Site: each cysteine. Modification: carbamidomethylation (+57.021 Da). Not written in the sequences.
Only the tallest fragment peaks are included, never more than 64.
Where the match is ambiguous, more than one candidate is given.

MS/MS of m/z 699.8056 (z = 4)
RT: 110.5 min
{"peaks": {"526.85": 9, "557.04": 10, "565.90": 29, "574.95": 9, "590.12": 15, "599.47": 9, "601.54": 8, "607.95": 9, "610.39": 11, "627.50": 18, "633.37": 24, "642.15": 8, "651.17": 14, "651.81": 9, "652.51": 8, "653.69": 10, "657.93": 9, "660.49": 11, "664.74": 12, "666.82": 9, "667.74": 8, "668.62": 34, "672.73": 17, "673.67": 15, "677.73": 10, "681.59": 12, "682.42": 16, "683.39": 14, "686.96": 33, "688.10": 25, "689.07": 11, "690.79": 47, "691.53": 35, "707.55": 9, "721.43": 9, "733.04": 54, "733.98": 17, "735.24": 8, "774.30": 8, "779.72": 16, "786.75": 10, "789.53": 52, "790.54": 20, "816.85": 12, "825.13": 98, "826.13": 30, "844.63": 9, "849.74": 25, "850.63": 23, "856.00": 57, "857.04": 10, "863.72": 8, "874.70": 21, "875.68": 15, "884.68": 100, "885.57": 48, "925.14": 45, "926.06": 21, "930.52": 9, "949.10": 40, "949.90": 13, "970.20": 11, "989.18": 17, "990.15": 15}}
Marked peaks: y11^2+ 733.04, y12^2+ +I 789.53, y13^2+ +A 825.13, y15^2+ +TV 925.14, y16^2+ +Q 989.18, y21^3+ 856.00, b11^2+ 610.39, b12^2+ +I 666.82
Possible peptides:
1. ACTEMNIQTVAIYSEQDMMHMHR, very strong, 99%
Calculated mass: 2795.1958 Da
Intensity explained: 25%
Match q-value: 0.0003
Observed mass: 2795.193 Da

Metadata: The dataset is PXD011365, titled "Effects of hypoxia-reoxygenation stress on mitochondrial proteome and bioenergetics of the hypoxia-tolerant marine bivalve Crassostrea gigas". Sample from Magallana gigas. The study asks how hypoxia-reoxygenation stress changes mitochondrial function and the mitochondrial proteome and phosphoproteome of the hypoxia-tolerant Pacific oyster. Gill mitochondria from oysters exposed to normoxia (control), 24 h hypoxia, or hypoxia followed by 1 h reoxygenation were analysed. Total mitochondrial proteome (n=3 per condition) and phosphoprotein-enriched fractions (n=5 per condition) were measured. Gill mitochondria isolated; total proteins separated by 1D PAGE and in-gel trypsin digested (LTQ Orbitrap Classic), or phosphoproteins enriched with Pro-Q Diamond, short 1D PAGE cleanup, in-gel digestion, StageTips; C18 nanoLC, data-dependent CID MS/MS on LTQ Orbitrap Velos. Conditions of this sample: material: gill mitochondria; extract: phosphoprotein-enriched mitochondrial proteins. The proteins were cleaved with trypsin. Fragmentation | CID. MS2 resolution: low (0.5 m/z tolerance).